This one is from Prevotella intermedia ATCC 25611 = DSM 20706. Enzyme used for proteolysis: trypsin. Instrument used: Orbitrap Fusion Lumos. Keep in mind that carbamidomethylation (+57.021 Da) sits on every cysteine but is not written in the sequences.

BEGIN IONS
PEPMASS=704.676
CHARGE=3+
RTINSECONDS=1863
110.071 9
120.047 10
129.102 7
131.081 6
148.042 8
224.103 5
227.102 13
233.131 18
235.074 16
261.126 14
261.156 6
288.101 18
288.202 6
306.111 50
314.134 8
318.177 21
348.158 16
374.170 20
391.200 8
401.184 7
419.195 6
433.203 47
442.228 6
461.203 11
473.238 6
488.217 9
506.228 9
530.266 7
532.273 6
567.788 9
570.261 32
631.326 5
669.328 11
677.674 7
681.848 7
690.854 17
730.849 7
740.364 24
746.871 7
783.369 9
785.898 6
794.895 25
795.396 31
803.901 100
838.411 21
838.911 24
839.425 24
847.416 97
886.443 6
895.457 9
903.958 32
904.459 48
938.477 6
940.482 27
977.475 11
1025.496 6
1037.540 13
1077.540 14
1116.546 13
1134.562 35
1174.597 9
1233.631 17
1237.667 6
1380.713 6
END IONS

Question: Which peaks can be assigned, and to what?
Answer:
110.07: Imm-H
129.10: y1-H2O
131.08: y2++
227.10: int(PE)
233.13: int(M(ox)I-CO)
235.07: int(SM(ox))
261.13: int(M(ox)I)
261.16: y2
288.10: b3-H2O
306.11: b3
314.13: int(SPE)
318.18: y3
348.16: int(SM(ox)I)
374.17: int(PEF)
391.20: a4
401.18: b4-H2O
419.20: b4
433.20: y4
442.23: b5-CH4SO
461.20: int(SPEF)
473.24: int(PEFV)
488.22: b5-H2O
506.23: b5
530.27: y10-H2O++
567.79: y11++
570.26: y5
669.33: y6
681.85: y13-H2O++
690.85: y13++
740.36: y7
794.90: y15-H2O++
795.40: y15-H2O++ 13C
803.90: y15++
838.41: y16-H2O++
838.91: y16-NH3++
847.42: y16++
903.96: y17++
904.46: y17++ 13C
940.48: y9
977.48: y18++
1077.54: y10
1116.55: y11-H2O
1134.56: y11
1233.63: y12

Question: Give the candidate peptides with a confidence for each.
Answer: ASM(ox)ISPEFVGHTVAVHN(deam)GNK
P(correct): 99%